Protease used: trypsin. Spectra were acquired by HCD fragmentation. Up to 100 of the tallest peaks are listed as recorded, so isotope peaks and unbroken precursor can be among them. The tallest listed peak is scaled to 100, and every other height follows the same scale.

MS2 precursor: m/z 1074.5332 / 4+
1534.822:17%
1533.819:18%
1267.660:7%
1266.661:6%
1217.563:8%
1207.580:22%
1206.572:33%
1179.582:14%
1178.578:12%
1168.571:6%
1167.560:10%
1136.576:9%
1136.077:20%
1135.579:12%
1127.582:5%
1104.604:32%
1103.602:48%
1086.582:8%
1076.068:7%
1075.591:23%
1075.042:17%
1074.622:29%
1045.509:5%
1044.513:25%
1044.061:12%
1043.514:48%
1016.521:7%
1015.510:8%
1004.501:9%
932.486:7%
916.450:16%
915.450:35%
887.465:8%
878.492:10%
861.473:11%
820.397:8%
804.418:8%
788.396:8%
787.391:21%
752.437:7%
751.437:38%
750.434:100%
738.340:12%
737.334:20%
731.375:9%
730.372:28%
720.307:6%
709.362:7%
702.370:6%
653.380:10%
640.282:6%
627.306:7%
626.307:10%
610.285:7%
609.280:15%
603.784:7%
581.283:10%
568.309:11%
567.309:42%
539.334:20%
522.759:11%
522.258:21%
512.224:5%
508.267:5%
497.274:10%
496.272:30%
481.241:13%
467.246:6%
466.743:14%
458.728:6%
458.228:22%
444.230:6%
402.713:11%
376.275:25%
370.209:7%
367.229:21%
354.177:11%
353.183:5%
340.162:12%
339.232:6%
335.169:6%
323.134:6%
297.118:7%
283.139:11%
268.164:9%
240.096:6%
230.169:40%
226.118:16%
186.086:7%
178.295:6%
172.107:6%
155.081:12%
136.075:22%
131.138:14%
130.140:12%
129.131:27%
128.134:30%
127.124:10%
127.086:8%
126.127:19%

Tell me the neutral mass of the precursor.
With 1.00728 as the proton mass, (m/z − 1.00728) × 4 = 4294.104 Da.

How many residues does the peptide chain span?
35 residues.

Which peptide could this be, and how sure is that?
[TMT6plex]-HEAYGQQYPGQGPPTGQPPYGGHQPGLYPQQPNYK[TMT6plex], 99%

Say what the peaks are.
750.434 is y4, 1043.514 is b7, 1103.602 is y7, 567.309 is b3, 230.169 is tag ion, 751.437 is y4+i, 915.450 is b6, 1206.572 is b8, 1104.604 is y7+i, 128.134 is tag reporter, 496.272 is b2, 730.372 is b4, 129.131 is tag reporter, 376.275 is y1, 1044.513 is b7+i, 458.228 is b6(2+), 1207.580 is b8+i, 136.075 is immonium Y, 522.258 is b7(2+), 367.229 is b1, 787.391 is b5, 1136.077 is y18(2+)+i, 539.334 is y2, 126.127 is tag reporter, 1533.819 is y11, 1534.822 is y11+i, 916.450 is b6+i, 226.118 is int QP, 609.280 is int PPYGGH, 131.138 is tag reporter, 1179.582 is a8+i, 481.241 is int PPTGQ, 130.140 is tag reporter, 1178.578 is a8, 340.162 is int QPN, 155.081 is int PG, 1135.579 is y18(2+), 283.139 is int PGQ, 522.759 is b7(2+)+i, 354.177 is int PQQ, 568.309 is b3+i, 861.473 is y5-17, 653.380 is y3, 878.492 is y5, 127.124 is tag reporter, 497.274 is b2+i, 268.164 is int PGL, 731.375 is b4+i, 1136.576 is y18(2+)+2i, 1086.582 is y7-17, 127.086 is int PG-28, 1015.510 is a7, 788.396 is b5+i, 752.437 is y4+2i, 603.784 is b8(2+), 186.086 is int GQ, 1267.660 is y8+i, 610.285 is int PPYGGH+i, 1016.521 is a7+i, 339.232 is a1, 1266.661 is y8, 458.728 is b6(2+)+i, 640.282 is int PYGGHQ, 512.224 is int PYGGH, 1045.509 is b7+2i, 353.183 is int GPPT